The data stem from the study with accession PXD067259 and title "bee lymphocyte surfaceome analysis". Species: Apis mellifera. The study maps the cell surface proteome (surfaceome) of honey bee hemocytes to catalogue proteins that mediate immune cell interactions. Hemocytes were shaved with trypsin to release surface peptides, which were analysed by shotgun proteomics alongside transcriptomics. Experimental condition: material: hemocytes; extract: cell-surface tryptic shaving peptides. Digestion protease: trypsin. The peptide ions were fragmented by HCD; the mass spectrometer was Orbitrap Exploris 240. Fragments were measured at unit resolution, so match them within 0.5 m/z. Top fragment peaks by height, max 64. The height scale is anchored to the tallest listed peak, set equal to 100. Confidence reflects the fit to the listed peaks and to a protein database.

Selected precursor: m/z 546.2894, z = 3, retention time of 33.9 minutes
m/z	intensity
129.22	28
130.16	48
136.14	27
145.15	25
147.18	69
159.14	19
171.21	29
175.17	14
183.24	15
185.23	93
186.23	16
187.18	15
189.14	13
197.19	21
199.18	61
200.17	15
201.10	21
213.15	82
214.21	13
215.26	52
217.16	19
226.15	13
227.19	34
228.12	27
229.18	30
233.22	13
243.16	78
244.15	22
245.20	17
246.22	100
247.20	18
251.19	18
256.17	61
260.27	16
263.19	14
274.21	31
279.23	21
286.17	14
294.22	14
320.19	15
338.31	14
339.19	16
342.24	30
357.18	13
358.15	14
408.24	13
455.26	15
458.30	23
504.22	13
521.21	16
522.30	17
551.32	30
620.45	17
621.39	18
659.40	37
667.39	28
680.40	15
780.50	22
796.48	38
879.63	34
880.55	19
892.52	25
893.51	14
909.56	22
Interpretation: GSEILEVLHSNPDVK
Reliability: near certain
Mods: none
Theoretical neutral mass: 1635.8468 Da
Error: -0.3 ppm
Explained intensity: 29%
Taxon: Apis mellifera
Residues whose order the peaks leave open: G1-S2, I4-V7, S10-N11, P12-D13
Annotation:
129.22	28	?
130.16	48	y1-NH3
136.14	27	?
145.15	25	b2
147.18	69	y1
159.14	19	?
171.21	29	?
175.17	14	?
183.24	15	?
185.23	93	?
186.23	16	?
187.18	15	?
189.14	13	?
197.19	21	?
199.18	61	?
200.17	15	?
201.10	21	?
213.15	82	?
214.21	13	?
215.26	52	?
217.16	19	?
226.15	13	?
227.19	34	?
228.12	27	?
229.18	30	?
233.22	13	?
243.16	78	?
244.15	22	?
245.20	17	?
246.22	100	y2
247.20	18	?
251.19	18	?
256.17	61	b3-H2O
260.27	16	?
263.19	14	?
274.21	31	b3
279.23	21	?
286.17	14	?
294.22	14	?
320.19	15	?
338.31	14	?
339.19	16	?
342.24	30	?
357.18	13	?
358.15	14	?
408.24	13	?
455.26	15	y8^2
458.30	23	y4
504.22	13	?
521.21	16	?
522.30	17	?
551.32	30	?
620.45	17	?
621.39	18	?
659.40	37	y6
667.39	28	?
680.40	15	?
780.50	22	?
796.48	38	y7
879.63	34	?
880.55	19	?
892.52	25	y8-NH3
893.51	14	y8-NH3 M+1
909.56	22	y8